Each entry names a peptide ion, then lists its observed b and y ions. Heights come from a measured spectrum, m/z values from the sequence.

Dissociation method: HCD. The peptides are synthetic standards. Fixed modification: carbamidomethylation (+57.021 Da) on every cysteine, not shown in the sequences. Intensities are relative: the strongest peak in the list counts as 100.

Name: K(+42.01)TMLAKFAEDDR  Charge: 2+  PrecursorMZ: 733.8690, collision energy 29
[175.119] 40 = y1
[272.160] 45 = b2
[290.146] 99 = y2
[403.201] 63 = b3
[405.173] 12 = y3
[440.712] 1 = y7^2
[476.230] 4 = y8^2
[516.285] 19 = b4
[532.772] 7 = y9^2
[587.322] 14 = b5
[598.292] 43 = y10^2
[605.253] 28 = y5
[648.816] 29 = y11^2
[715.417] 5 = b6
[752.321] 83 = y6
[862.486] 13 = b7
[880.416] 70 = y7
[951.453] 100 = y8
[1062.565] 5 = b9
[1064.537] 48 = y9
[1177.592] 37 = b10
[1195.578] 51 = y10
[1292.619] 10 = b11
[1296.625] 17 = y11

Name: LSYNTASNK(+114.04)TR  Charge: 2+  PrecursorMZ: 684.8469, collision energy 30
[175.119] 11 = y1
[201.123] 17 = b2
[276.167] 15 = y2
[364.187] 4 = b3
[395.712] 1 = y6^2
[446.236] 5 = y7^2
[478.230] 7 = b4
[503.257] 14 = y8^2
[518.305] 12 = y3
[579.277] 7 = b5
[584.789] 27 = y9^2
[628.305] 16 = y10^2
[632.347] 23 = y4
[650.314] 3 = b6
[719.379] 100 = y5
[790.417] 99 = y6
[891.464] 81 = y7
[1005.507] 78 = y8
[1093.527] 2 = b9
[1168.571] 24 = y9
[1255.603] 10 = y10

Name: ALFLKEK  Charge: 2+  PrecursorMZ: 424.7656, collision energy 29
[147.113] 6 = y1
[185.128] 25 = b2
[276.155] 12 = y2
[332.197] 6 = b3
[332.705] 26 = y5^2
[389.247] 18 = y6^2
[404.250] 25 = y3
[517.334] 35 = y4
[664.403] 100 = y5
[702.419] 1 = b6
[777.487] 7 = y6

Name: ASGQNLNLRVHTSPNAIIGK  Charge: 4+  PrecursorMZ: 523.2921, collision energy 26
[147.113] 3 = y1
[159.076] 20 = b2
[204.134] 9 = y2
[317.218] 9 = y3
[356.721] 16 = y7^2
[400.237] 1 = y8^2
[430.302] 2 = y4
[460.244] 2 = b13^3
[501.340] 2 = y5
[519.291] 7 = y10^2
[544.990] 2 = y15^3
[583.004] 15 = y16^3
[595.823] 1 = b11^2
[615.382] 2 = y6
[625.690] 9 = y17^3
[629.678] 2 = b18^3
[644.697] 100 = y18^3
[646.347] 1 = b12^2
[646.875] 3 = y12^2
[673.708] 64 = y19^3
[689.863] 2 = b13^2
[703.417] 3 = y13^2
[712.435] 14 = y7
[760.439] 9 = y14^2
[795.411] 3 = b15^2
[799.467] 5 = y8
[816.981] 5 = y15^2
[830.929] 2 = b16^2
[874.002] 12 = y16^2
[887.471] 1 = b17^2
[900.515] 5 = y9

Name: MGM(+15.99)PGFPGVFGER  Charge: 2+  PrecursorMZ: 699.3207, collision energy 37
[175.119] 11 = y1
[189.069] 18 = b2
[336.105] 14 = b3
[361.183] 4 = y3
[381.201] 4 = y7^2
[508.251] 9 = y4
[531.772] 2 = y10^2
[605.290] 2 = y11^2
[607.320] 2 = y5
[664.341] 7 = y6
[761.394] 86 = y7
[908.462] 12 = y8
[965.484] 16 = y9
[1062.537] 100 = y10

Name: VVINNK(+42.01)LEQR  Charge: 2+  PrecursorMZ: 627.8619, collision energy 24
[175.119] 8 = y1
[199.144] 61 = b2
[303.178] 15 = y2
[312.228] 12 = b3
[415.230] 2 = y6^2
[426.271] 5 = b4
[432.220] 24 = y3
[472.251] 11 = y7^2
[528.793] 100 = y8^2
[540.314] 6 = b5
[545.304] 24 = y4
[578.328] 11 = y9^2
[710.420] 6 = b6
[715.410] 13 = y5
[823.504] 3 = b7
[829.453] 22 = y6
[943.496] 56 = y7
[952.546] 2 = b8
[1056.580] 50 = y8
[1080.605] 1 = b9
[1155.648] 2 = y9

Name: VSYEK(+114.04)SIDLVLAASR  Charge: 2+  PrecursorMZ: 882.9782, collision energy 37
[175.119] 13 = y1
[187.108] 5 = b2
[262.151] 9 = y2
[333.188] 14 = y3
[350.171] 2 = b3
[404.225] 23 = y4
[479.214] 3 = b4
[517.309] 31 = y5
[616.378] 24 = y6
[643.875] 2 = y11^2
[721.352] 2 = b5
[729.462] 45 = y7
[844.489] 55 = y8
[957.573] 37 = y9
[1044.605] 100 = y10
[1286.743] 23 = y11
[1415.785] 10 = y12
[1578.849] 2 = y13
[1665.881] 1 = y14

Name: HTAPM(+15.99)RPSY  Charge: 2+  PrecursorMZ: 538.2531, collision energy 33
[182.081] 3 = y1
[239.114] 100 = b2
[269.113] 1 = y2
[310.151] 12 = b3
[355.674] 2 = b6^2
[366.166] 10 = y3
[383.681] 13 = y6^2
[404.200] 1 = b7^2
[407.204] 1 = b4
[447.716] 12 = b8^2
[522.267] 5 = y4
[669.302] 2 = y5
[710.340] 2 = b6
[766.355] 55 = y6
[837.392] 69 = y7
[938.440] 53 = y8

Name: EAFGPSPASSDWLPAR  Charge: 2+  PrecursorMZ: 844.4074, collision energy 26
[175.119] 5 = y1
[201.087] 14 = b2
[246.156] 2 = y2
[343.209] 82 = y3
[348.155] 8 = b3
[405.177] 7 = b4
[456.293] 15 = y4
[550.280] 46 = y10^2
[589.262] 9 = b6
[593.796] 5 = y11^2
[642.323] 54 = y12^2
[670.833] 65 = y13^2
[744.367] 74 = y14^2
[779.886] 3 = y15^2
[931.463] 32 = y8
[1002.500] 9 = y9
[1046.443] 2 = b11
[1099.553] 100 = y10
[1186.585] 15 = y11
[1232.522] 2 = b12
[1283.638] 38 = y12
[1340.659] 21 = y13
[1345.606] 7 = b13
[1487.728] 2 = y14

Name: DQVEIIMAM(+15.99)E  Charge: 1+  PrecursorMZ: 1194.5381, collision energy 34
[148.060] 1 = y1
[244.093] 62 = b2
[295.096] 28 = y2
[343.161] 45 = b3
[366.133] 20 = y3
[472.204] 100 = b4
[497.173] 10 = y4
[585.288] 61 = b5
[610.258] 5 = y5
[698.372] 16 = b6
[723.342] 2 = y6
[829.412] 5 = b7
[900.450] 4 = b8

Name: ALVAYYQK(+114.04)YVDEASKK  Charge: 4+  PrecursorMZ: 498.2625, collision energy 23
[147.113] 1 = y1
[185.128] 33 = b2
[281.663] 1 = y5^2
[284.197] 7 = b3
[339.177] 1 = y6^2
[355.234] 2 = b4
[362.240] 1 = y3
[388.711] 2 = y7^2
[433.277] 2 = y4
[470.243] 5 = y8^2
[491.584] 6 = y11^3
[518.297] 2 = b5
[545.939] 23 = y12^3
[562.320] 3 = y5
[569.618] 49 = y13^3
[591.312] 8 = y9^2
[602.640] 100 = y14^3
[640.335] 5 = y15^3
[655.341] 7 = y10^2
[677.346] 7 = y6
[736.873] 25 = y11^2
[776.415] 3 = y7
[809.419] 1 = b7
[818.404] 43 = y12^2
[853.923] 23 = y13^2
[939.478] 1 = y8

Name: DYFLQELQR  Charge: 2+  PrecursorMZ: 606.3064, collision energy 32
[175.119] 17 = y1
[279.098] 80 = b2
[303.178] 14 = y2
[337.185] 2 = y5^2
[393.727] 3 = y6^2
[416.262] 19 = y3
[426.166] 32 = b3
[467.261] 3 = y7^2
[539.250] 3 = b4
[545.304] 41 = y4
[673.363] 100 = y5
[786.447] 81 = y6
[933.515] 55 = y7